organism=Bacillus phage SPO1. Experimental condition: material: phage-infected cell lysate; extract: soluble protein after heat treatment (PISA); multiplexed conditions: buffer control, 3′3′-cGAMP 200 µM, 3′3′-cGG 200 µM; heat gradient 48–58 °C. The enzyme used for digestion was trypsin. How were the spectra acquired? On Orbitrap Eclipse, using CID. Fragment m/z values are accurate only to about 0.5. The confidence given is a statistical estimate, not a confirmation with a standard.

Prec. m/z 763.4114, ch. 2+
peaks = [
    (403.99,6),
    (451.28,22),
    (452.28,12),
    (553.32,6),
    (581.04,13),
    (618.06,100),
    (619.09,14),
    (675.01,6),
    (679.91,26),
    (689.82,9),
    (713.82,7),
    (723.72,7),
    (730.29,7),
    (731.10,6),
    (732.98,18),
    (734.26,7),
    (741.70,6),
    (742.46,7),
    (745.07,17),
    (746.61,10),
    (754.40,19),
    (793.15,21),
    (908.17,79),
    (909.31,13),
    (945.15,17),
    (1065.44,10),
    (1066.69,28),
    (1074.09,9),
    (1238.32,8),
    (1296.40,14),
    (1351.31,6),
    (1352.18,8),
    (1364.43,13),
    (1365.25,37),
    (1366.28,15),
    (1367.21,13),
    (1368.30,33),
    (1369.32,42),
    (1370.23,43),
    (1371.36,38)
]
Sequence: [TMTpro]-FEVIDSENLR (confidence 99%)
Mods: a TMTpro tag on the N-terminus
Chemical formula: C61[13C]7H109N15[15N]2O22
Error: -1.7 ppm
Matched intensity: 45%
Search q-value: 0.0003
Residues the ladder does not order: S6-N8
Assignments: b2 = 581.04 | y5 = 618.06 | y5 isotope = 619.09 | b3 = 679.91 | y6 = 732.98 | parent-H2O^2 = 754.40 | b4 = 793.15 | b5 = 908.17 | b5 isotope = 909.31 | y8 = 945.15 | y9 = 1074.09 | b8 = 1238.32 | b9 = 1351.31